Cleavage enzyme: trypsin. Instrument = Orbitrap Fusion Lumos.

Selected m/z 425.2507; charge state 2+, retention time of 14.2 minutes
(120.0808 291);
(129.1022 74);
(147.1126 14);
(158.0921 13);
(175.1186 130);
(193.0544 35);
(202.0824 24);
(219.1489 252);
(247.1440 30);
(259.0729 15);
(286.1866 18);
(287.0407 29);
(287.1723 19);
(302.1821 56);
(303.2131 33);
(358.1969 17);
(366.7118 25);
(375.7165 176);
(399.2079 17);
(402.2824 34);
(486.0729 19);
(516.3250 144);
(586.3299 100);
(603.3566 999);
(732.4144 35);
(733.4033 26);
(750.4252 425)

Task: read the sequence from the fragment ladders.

From precursor m/z 425.2507 and charge 2+, the neutral mass comes to 848.487 Da.

y ladder, read from the C-terminal end, beginning with water plus a proton (19.018):
y1 175.1186: +156.1008 = R
y2 303.2131: +128.0945 = K
y3 402.2824: +99.0693 = V
y4 516.3250: +114.0426 = N
y5 603.3566: +87.0316 = S
y6 750.4252: +147.0686 = F
Spacing between the final y ion and MH+: 99.07 = V

The matching peptide is VFSNVKR; 848.487 Da is its calculated mass.

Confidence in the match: 99%
Ion assignments: 603.36 y5; 750.43 y6; 120.08 Imm-F; 219.15 a2; 375.72 y6²⁺; 516.33 y4; 175.12 y1; 586.33 y5-NH3; 302.18 y5²⁺; 732.41 y6-H2O; 402.28 y3; 303.21 y2; 247.14 b2; 733.40 y6-NH3; 366.71 y6-H2O²⁺; 202.08 internal SN; 286.19 y2-NH3; 158.09 y1-NH3